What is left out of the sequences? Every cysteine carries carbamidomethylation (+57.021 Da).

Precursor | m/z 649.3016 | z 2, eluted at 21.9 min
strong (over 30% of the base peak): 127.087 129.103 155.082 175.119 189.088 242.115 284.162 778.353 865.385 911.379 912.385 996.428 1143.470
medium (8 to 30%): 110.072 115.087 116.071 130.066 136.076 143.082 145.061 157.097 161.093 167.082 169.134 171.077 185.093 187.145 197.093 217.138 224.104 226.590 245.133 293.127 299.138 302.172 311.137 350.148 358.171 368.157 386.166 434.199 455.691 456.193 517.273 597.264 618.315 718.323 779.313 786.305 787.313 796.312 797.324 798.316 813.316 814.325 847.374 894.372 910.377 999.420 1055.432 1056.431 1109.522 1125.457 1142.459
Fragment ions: 517.273 -> y4, 778.353 -> y6, 865.385 -> y7, 996.428 -> y8, 1109.522 -> y9, 189.088 -> b2, 302.172 -> b3, 847.374 -> y7-H2O, 597.264 -> y10-NH3++, 171.077 -> b2-H2O, 284.162 -> b3-H2O, 161.093 -> a2
Best candidate: STIMSCTNRVE [99%]
PTMs: only the fixed ones; Monoisotopic mass: 1296.5802 Da; Error: +6.5 ppm; Explained intensity: 29%; Backbone bonds with an ion: 5 of 10; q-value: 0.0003

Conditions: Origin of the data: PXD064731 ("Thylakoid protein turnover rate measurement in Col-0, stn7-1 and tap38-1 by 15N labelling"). Sample from Arabidopsis thaliana. Sample details: strain: Col-0; genotype: wild type; treatment: 15N metabolic labelling. The peptides result from digestion with trypsin. The fragmentation method was HCD, and the measurements were made on Orbitrap Exploris 240.